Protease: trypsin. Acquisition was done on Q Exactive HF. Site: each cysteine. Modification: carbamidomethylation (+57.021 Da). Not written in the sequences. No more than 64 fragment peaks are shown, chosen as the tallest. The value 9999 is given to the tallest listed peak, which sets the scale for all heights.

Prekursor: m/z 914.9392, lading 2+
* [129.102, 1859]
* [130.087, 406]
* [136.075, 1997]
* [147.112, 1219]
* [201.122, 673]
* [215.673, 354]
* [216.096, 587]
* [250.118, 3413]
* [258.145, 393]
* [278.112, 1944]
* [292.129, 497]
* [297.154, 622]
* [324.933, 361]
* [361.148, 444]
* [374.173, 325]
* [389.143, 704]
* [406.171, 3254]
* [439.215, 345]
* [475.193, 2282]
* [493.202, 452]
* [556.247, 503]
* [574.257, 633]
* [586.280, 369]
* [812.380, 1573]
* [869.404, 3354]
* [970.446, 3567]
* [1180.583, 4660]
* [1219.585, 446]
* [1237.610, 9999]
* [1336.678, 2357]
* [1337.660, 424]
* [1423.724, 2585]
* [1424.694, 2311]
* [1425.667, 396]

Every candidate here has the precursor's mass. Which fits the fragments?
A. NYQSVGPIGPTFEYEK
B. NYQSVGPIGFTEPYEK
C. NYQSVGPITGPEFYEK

C (NYQSVGPITGPEFYEK).

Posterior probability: 0.99
Assigned peaks:
1237.610  y11
1180.583  y10
970.446  y8
250.118  a2
869.404  y7
406.171  b3
1336.678  y12
475.193  b4-H2O
136.075  imm(Y)
278.112  b2
129.102  y1-H2O
812.380  y6
147.112  y1
389.143  b3-NH3
574.257  b5-H2O
216.096  int. QS
292.129  int. YQ
493.202  b4
1219.585  y11-H2O
130.087  y1-NH3
258.145  y2-H2O
586.280  y4
439.215  y3